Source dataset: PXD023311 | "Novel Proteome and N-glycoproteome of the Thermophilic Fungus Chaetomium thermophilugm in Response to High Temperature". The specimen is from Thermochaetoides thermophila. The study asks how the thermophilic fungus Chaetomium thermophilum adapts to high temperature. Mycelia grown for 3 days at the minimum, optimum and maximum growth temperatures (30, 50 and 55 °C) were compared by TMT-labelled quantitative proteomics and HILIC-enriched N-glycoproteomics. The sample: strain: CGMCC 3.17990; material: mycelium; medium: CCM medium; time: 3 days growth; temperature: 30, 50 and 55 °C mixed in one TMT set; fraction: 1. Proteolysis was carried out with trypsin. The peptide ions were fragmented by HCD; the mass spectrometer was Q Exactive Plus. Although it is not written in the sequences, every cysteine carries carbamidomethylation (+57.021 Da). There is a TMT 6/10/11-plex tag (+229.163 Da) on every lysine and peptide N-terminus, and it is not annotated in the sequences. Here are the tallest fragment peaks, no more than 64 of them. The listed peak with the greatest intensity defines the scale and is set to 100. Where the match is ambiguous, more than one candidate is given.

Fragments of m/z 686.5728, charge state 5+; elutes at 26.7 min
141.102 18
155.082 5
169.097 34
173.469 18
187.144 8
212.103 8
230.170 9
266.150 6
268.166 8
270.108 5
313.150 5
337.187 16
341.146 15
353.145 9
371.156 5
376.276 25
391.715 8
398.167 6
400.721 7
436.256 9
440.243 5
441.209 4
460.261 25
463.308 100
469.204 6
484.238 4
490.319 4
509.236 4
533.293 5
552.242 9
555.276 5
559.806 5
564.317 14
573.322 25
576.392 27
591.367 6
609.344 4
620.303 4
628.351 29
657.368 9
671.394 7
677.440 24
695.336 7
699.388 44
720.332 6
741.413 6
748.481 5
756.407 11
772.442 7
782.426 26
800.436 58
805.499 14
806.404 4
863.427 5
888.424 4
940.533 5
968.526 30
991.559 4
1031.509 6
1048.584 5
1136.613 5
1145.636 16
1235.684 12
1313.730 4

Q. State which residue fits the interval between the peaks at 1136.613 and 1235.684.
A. Observed 99.071, residue mass 99.068, matched to valine (V).

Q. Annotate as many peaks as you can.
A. 376.28 = y1 +K, 463.31 = y2 +S, 576.39 = y3 +I, 677.44 = y4 +T, 748.48 = y5 +A, 805.50 = y6 +G, 991.56 = y8 +GE, 1048.58 = y9 +G, 1145.64 = y10 +P, 573.32 = y10(2+), 1313.73 = y12 +PA, 657.37 = y12(2+), 741.41 = y14(2+) +PA, 460.26 = b2 +TE, 628.35 = b4 +PA, 699.39 = b5 +A, 800.44 = b6 +T, 968.53 = b8 +PA, 1136.61 = b10 +PA, 1235.68 = b11 +V, 564.32 = y10-H2O(2+), 782.43 = b6-H2O, 671.39 = a5, 772.44 = a6, 940.53 = a8, 141.10 = int PA-CO, 155.08 = int PG, 169.10 = int PA, 212.10 = int PGG, 266.15 = int PAP, 268.17 = int PAV, 270.11 = int PDG, 337.19 = int PAPA, 341.15 = int PGGE, 371.16 = int PDGT, 398.17 = int PGGEG, 436.26 = int PAPAV, 469.20 = int PGGEGA, 484.24 = int PDGTL, 509.24 = int PAPGGE, 555.28 = int PDGTLA, 230.17 = tag ion

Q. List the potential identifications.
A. TEPAATPAPAVPDGTLAGTPAPAPGGEGATISK (prob. 0.99)

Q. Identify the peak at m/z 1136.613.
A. m/z 1136.613 represents b10, namely the first 10 residues (TEPAATPAPA), charge 1+.